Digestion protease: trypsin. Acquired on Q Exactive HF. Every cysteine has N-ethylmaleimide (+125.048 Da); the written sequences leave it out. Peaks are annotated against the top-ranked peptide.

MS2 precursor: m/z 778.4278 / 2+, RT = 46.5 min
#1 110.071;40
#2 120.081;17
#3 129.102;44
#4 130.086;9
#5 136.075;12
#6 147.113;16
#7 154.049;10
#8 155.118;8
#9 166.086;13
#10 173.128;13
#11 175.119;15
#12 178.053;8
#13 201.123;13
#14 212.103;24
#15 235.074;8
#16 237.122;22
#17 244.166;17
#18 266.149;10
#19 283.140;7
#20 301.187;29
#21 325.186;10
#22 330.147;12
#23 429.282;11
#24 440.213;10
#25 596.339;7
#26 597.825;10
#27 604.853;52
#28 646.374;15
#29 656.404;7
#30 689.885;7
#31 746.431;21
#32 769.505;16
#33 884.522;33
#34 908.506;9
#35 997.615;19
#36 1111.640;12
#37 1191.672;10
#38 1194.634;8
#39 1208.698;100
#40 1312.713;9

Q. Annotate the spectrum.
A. 147.113 (y1 +K) | 244.166 (y2 +P) | 301.187 (y3 +G) | 429.282 (y4 +K) | 656.404 (y6 +NL) | 769.505 (y7 +L) | 884.522 (y8 +D) | 997.615 (y9 +I) | 1111.640 (y10 +N) | 1208.698 (y11 +P) | 604.853 (y11²⁺) | 201.123 (b2 +IS) | 1312.713 (b12) | 129.102 (y1-H2O) | 130.086 (y1-NH3) | 1191.672 (y11-NH3) | 596.339 (y11-NH3²⁺) | 330.147 (b3-H2O) | 173.128 (a2) | 746.431 (parent-CH4SO²⁺) | 212.103 (int(PN)) | 235.074 (int(SM(ox))) | 325.186 (int(PNI)) | 440.213 (int(PNID))

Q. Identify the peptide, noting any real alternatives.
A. ISM(ox)PNIDLNLKGPK (prob. 0.99)

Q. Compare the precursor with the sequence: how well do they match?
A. m/z calculated: 778.4293. Resulting error: -1.9 ppm.